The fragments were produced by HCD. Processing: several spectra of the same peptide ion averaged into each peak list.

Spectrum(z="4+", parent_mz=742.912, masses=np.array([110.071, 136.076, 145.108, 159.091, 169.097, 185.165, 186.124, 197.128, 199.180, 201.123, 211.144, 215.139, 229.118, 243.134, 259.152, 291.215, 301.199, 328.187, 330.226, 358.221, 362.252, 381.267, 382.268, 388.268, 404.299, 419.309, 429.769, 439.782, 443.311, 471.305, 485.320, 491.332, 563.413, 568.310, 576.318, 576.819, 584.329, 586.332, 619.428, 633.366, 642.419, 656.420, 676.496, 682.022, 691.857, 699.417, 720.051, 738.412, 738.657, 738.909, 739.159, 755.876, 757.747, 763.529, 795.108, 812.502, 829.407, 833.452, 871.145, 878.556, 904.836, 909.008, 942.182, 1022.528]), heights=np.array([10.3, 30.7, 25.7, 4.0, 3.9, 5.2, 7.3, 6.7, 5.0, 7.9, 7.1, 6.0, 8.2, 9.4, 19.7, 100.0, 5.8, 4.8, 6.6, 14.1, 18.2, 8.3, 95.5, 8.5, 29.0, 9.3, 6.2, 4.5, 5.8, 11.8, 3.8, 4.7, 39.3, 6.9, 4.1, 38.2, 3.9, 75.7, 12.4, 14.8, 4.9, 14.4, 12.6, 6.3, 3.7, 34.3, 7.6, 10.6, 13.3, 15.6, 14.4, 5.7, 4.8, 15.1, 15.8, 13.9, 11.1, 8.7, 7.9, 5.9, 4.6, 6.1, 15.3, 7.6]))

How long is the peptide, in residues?
It has 20 residues.

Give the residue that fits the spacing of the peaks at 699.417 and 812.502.
Measured gap 113.085 versus residue mass 113.084: a match to leucine or isoleucine (L/I).

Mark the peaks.
145.108 whole tag | 201.123 internal SI | 229.118 internal LD | 259.152 b1 | 291.215 y1 | 328.187 internal VLD | 330.226 a2 | 358.221 b2 | 382.268 y4++ | 439.782 y5++ | 443.311 a3 | 471.305 b3 | 563.413 y2 | 576.819 y7++ | 586.332 b4 | 656.420 b9++ | 676.496 y3 | 682.022 y13+++ | 699.417 b5 | 738.412 p-H2O++++ | 738.657 p-NH3++++ | 738.909 p-NH3++++ 13C | 739.159 p-NH3++++ 13C2 | 755.876 y10++ | 763.529 y4 | 795.108 y16+++ | 812.502 b6 | 829.407 y11++ | 833.452 y17+++ | 871.145 y18+++ | 878.556 y5 | 909.008 b13++ | 1022.528 y13++

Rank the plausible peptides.
[iTRAQ4plex]-NVLDLLLNK[iTRAQ4plex]FENDC[Carbamidomethyl]NDSIK[iTRAQ4plex]K[iTRAQ4plex]
Match confidence: confident

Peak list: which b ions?
b1, b2, b3, b4, b5, b6, b9 and b13.

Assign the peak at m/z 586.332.
At m/z 586.332 the ion is b4, which denotes the first 4 residues (NVLD), charge 1+.

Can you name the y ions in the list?
y1, y2, y3, y4, y5, y7, y10, y11, y13, y16, y17 and y18.